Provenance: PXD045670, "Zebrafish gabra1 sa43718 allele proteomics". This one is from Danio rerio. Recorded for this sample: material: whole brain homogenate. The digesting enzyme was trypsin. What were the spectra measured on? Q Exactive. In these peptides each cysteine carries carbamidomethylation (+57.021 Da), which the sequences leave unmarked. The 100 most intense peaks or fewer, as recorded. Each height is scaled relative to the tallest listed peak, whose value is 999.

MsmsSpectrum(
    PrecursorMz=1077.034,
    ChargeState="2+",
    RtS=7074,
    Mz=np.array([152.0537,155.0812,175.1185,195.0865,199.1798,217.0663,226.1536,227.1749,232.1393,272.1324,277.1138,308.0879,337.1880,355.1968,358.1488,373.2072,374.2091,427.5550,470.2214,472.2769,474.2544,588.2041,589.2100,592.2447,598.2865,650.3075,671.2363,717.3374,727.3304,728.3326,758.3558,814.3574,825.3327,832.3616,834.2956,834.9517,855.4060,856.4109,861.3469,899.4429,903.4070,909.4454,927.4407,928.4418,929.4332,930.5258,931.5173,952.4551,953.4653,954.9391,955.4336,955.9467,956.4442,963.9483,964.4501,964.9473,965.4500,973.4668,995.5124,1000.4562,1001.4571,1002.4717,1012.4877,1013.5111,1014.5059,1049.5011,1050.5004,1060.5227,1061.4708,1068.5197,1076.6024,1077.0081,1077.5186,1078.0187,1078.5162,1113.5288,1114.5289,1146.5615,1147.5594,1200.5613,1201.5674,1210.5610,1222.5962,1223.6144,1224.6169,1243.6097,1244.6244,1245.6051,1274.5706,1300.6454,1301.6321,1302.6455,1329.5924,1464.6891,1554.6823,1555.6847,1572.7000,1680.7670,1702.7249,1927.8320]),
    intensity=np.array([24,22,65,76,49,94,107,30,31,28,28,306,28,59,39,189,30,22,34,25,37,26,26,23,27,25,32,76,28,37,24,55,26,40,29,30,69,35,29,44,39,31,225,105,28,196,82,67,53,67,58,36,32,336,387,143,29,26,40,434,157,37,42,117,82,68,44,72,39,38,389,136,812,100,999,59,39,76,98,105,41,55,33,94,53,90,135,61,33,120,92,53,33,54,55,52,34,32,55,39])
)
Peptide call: LIPKEDQESLPADENTPEK
P(correct): 0.99
Close rivals: none in contention
PTMs: none
Monoisotopic mass: 2152.0536 Da
Backbone bonds with an ion: 10 of 18
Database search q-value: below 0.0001
Protein match: Recoverin (rcvrn2, Q6PC38)
Neutral mass: 2152.053 Da
Residues the ladder does not order: P3-E5, D6-E8, E14-N15, P17-K19
What each peak is:
1000.4562 → y9+
964.4501 → y17++ isotope
963.9483 → y17++
373.2072 → y3+
1001.4571 → y9+ isotope
964.9473 → y17++ 2nd isotope
1200.5613 → y11+
717.3374 → y6+
954.9391 → y17-H2O++
1113.5288 → y10+
355.1968 → y3-H2O+
955.4336 → y17-H2O++ isotope
814.3574 → y7-H2O+
1554.6823 → y14-H2O+
1555.6847 → y14-H2O+ isotope
199.1798 → a2+
1201.5674 → y11+ isotope
832.3616 → y7+
1114.5289 → y10+ isotope
903.4070 → y8+
1068.5197 → precursor-NH3++
474.2544 → y4+
1572.7000 → y14+
470.2214 → int PKED
227.1749 → b2+
374.2091 → y3+ isotope
965.4500 → y17++ 3rd isotope